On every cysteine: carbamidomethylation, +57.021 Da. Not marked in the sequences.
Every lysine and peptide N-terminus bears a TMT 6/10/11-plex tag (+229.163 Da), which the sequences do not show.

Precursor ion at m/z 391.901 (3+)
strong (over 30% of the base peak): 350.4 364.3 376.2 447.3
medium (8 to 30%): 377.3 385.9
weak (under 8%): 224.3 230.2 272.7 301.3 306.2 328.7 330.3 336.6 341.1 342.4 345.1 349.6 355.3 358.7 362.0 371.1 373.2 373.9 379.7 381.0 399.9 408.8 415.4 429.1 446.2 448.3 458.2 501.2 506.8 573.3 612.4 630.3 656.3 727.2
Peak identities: {"y1 +K": 376.2, "y2 +A": 447.3, "b4": 656.3, "b4++": 328.7, "b5++ +A": 364.3, "b6++ +A": 399.9, "precursor-H2O+++": 385.9, "y1 iso1": 377.3, "y2 iso1": 448.3}
Match: AEEPAAK - 80% / GLDPDAK - 10%
The fragments do not clearly separate these candidates.
Measured neutral mass: 1172.681 Da

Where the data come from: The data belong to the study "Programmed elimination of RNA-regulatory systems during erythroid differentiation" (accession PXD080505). The study covers Homo sapiens and Mus musculus. Experimental condition: material: sorted blood reticulocytes; method: TMT multiplexed, SPS-MS3 with FAIMS; fraction: BPRP fraction 10. Cleaved with trypsin. The method of fragmentation was CID. Fragments were measured at unit resolution, so match them within 0.5 m/z.